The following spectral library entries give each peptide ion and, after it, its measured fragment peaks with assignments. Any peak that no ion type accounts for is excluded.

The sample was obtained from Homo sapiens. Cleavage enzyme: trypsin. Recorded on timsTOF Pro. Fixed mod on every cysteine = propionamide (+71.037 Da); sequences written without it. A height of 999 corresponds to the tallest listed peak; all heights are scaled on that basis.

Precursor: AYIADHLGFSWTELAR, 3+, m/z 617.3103
379.695, 203 y6-NH3++
488.280, 203 y4
589.329, 999 y5
593.638, 159 y15+++
658.844, 193 y11++
671.317, 135 b6
751.872, 212 y13++
775.412, 364 y6
808.412, 425 y14++
841.427, 226 b8
862.458, 141 y7
988.502, 154 b9
1075.530, 200 b10
Certainty: 99%

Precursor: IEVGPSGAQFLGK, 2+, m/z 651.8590
215.141, 164 a2
243.134, 281 b2
395.214, 56 y8-H2O++
399.224, 77 b4
441.208, 97 int(PSGAQ)
452.751, 292 y9++
464.285, 143 y4
481.262, 235 y10++
530.794, 115 y11++
575.320, 123 y5-NH3
588.278, 119 int(PSGAQF)
592.346, 86 y5
642.847, 81 precursor-H2O++
663.382, 127 y6
720.407, 459 y7
789.424, 95 y8-H2O
807.442, 227 y8
904.488, 663 y9
943.497, 63 y10-H2O
961.509, 999 y10
1060.576, 611 y11
Certainty: 99%